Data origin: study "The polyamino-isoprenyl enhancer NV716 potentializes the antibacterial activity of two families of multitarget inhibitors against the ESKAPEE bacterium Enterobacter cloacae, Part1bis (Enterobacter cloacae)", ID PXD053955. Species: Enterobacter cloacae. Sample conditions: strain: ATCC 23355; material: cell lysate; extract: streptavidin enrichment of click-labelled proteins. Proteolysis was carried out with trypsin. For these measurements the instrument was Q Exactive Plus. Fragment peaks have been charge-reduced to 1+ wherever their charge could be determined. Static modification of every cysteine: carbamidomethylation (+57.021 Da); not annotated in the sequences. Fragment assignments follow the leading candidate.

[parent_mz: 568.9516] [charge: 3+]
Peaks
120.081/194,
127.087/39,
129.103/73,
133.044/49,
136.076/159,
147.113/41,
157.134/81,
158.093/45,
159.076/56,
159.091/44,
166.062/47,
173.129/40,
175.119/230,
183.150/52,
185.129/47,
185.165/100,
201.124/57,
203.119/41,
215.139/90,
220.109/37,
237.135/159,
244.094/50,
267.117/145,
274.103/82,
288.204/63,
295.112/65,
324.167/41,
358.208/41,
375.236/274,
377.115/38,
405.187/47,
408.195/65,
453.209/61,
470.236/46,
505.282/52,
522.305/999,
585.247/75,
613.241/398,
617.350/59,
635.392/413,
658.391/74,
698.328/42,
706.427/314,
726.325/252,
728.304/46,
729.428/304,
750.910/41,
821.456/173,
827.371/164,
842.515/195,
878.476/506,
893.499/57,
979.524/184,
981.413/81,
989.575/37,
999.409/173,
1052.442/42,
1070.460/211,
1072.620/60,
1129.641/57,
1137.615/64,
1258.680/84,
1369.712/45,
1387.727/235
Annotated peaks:
y1 +R	175.119
y2 +L	288.204
y3 +S	375.236
y4 +F	522.305
y5 +L	635.392
y6 +A	706.427
y7 +D	821.456
y8 +G	878.476
y9 +T	979.524
b2 +VH	237.135
b3 +S	324.167
b4 +E	453.209
b5 +C	613.241
b6 +L	726.325
b7 +T	827.371
b10 +GDA	1070.460
y1-17	158.093
y3-17	358.208
y4-17	505.282
b7-18^2+	405.187
b9-18	981.413
b10-18	1052.442
a5	585.247
a6	698.328
internal AL-28	157.134
internal TG	159.076
internal SL-28	173.129
internal AL	185.129
internal SL	201.124
internal LT	215.139
internal GDA	244.094
internal TGD	274.103
internal SEC	377.115
F immonium	120.081
C(cam) immonium	133.044
First choice: VHSECLTGDALFSLR
Assignment confidence: 0.99
Molecular formula: C73H117N21O24S
Theoretical neutral mass: 1703.8301 Da
Precursor error: +1.7 ppm
Explained intensity: 69%
Bonds covered: 13 of 14
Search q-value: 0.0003
Source protein: GTP cyclohydrolase-2 (ribA, A0A144QF92)
Taxon: Enterobacter cloacae
Order not fixed by the main ion series: V1-H2